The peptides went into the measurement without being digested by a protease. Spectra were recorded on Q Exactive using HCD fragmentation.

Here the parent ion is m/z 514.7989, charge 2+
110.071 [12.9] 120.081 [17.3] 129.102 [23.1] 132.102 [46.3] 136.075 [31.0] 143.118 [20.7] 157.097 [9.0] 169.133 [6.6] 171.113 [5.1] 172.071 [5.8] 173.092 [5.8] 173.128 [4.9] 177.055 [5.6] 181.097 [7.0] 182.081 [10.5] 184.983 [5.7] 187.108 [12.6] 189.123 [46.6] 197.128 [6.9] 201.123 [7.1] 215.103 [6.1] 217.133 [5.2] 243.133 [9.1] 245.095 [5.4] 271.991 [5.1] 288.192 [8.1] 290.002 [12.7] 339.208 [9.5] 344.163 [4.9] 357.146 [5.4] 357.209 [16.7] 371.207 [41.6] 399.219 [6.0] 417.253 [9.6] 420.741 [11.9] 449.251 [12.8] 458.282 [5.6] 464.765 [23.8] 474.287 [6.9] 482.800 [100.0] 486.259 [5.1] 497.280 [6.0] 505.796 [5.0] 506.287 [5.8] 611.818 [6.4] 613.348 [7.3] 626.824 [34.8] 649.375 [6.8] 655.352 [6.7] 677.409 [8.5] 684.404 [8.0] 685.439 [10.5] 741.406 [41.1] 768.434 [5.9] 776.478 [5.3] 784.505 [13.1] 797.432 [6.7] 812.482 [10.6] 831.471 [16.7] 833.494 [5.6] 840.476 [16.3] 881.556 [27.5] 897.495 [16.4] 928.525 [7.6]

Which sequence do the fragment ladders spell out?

The precursor's neutral mass is 1027.583 Da, given m/z 514.7989 and charge 2+.

y ions, from the C-terminus, starting at water plus a proton (19.018):
y1 132.102: +113.084 = L/I
y2 189.123: +57.021 = G
y3 288.192: +99.069 = V
y? 685.439: +397.247 = residues left unassigned
y? 784.505: +99.066 = V
y? 881.556: +97.051 = P
Delta mass, final y ion to intact peptide (MH+): 147.03 = M(+15.99)

Reading the b ions from the N-terminus, with a proton (1.007) as the start:
b2 245.095: +244.088 = a gap that fits D + E, or M(+15.99) + P (order open)
b3 344.163: +99.068 = V
b5 613.348: +269.185 = a gap that fits L/I + R (order open)
b6 741.406: +128.058 = Q
b7 840.476: +99.070 = V
b8 897.495: +57.019 = G
Mass difference, last b ion to MH+ minus H2O: 113.08 = L/I

These singly charged ions give only part of the sequence: M[+15.9949]PV[gap 269.185]QVGL. Any L could be I.

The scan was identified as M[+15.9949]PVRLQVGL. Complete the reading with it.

269.185 Da is RL, whose residues add up to 269.185.
Its calculated mass is 1027.585 Da, and the precursor gives 1027.583.

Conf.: very strong
Annotated peaks: 132.10 (y1), 171.11 (y2-H2O), 181.10 (b2-CH4SO), 189.12 (y2), 245.10 (b2), 288.19 (y3), 344.16 (b3), 371.21 (b6++), 399.22 (y4-NH3), 420.74 (b7++), 449.25 (b8++), 482.80 (prec-CH4SO++), 505.80 (prec-H2O++), 506.29 (prec-NH3++), 613.35 (b5), 677.41 (b6-CH4SO), 685.44 (y6), 741.41 (b6), 776.48 (b7-CH4SO), 784.51 (y7), 812.48 (a7), 833.49 (b8-CH4SO), 840.48 (b7), 881.56 (y8), 897.50 (b8)